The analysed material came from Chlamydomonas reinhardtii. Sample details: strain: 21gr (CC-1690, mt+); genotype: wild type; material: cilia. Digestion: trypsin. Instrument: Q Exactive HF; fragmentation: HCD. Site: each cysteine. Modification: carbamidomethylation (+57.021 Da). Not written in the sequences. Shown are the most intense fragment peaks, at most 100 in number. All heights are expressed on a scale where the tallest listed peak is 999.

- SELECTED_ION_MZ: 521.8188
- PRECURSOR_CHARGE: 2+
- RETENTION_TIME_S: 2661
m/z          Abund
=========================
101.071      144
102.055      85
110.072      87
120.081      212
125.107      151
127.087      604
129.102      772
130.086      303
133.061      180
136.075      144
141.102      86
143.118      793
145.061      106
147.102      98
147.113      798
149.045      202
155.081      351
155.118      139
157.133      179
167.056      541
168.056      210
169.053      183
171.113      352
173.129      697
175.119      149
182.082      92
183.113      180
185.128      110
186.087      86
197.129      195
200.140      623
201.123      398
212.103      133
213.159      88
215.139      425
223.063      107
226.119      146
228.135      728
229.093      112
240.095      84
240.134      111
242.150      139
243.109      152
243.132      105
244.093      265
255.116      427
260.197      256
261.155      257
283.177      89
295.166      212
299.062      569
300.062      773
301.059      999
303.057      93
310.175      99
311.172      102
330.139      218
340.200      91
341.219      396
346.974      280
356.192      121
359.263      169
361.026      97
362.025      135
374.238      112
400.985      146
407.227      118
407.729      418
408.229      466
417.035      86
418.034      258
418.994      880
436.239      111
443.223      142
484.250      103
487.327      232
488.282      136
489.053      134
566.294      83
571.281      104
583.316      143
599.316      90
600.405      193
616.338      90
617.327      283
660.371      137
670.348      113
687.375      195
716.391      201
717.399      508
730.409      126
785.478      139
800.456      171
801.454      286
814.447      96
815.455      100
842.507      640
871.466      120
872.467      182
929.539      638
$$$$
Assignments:
101.071  imm(Q)
129.102  y_1-H2O
130.086  y_1-NH3
147.113  y_1
173.129  a_2
183.113  b_2-H2O
201.123  b_2
240.134  b_3-H2O
260.197  y_2
359.263  y_3
443.223  b_5
487.327  y_4
600.405  y_5
785.478  y_7
842.507  y_8
929.539  y_9
Peptide call: LSGGQIQVIK (confidence 99%)
PTMs: none; Calculated mass: 1041.6182 Da; Error: +4.6 ppm; Explained intensity: 23%; Bonds covered: 8 of 9; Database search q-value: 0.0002; Organism: Chlamydomonas reinhardtii; Residues the ladder does not order: G4-Q5